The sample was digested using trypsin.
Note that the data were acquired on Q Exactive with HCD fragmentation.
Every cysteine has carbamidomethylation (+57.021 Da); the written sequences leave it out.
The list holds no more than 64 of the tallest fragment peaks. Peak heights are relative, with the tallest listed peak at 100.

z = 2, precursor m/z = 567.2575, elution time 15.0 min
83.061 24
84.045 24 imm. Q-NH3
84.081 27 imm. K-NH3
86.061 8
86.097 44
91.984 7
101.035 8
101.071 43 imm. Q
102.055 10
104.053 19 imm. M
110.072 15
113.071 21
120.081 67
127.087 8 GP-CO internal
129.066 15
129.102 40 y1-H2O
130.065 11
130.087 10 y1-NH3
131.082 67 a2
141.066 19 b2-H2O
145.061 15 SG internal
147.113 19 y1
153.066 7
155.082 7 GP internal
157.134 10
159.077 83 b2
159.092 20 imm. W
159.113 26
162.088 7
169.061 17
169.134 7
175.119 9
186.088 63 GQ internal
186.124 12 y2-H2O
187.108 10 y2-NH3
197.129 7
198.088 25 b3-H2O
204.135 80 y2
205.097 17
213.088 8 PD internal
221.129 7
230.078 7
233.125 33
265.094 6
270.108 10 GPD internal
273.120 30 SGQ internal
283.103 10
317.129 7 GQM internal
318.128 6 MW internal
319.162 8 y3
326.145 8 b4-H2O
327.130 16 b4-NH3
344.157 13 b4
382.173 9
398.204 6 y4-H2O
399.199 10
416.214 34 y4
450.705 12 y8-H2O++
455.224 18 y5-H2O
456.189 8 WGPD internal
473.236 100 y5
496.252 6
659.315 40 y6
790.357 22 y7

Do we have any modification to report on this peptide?
No, there is none to report.

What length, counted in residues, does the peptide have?
11 residues.

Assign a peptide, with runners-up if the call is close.
1) ASGQMWGPDGK: 99%

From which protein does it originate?
Isocitrate dehydrogenase [NADP] (DYL72_13870, A0A289GBD0), residues 361 to 371; it is shared, with other genes numbering 3.

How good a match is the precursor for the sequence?
The mass error is +2.9 ppm, as the calculated m/z is 567.2558.

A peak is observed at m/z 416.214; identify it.
m/z 416.214 is assigned as y4, that is, the last 4 residues (PDGK), charge 1+.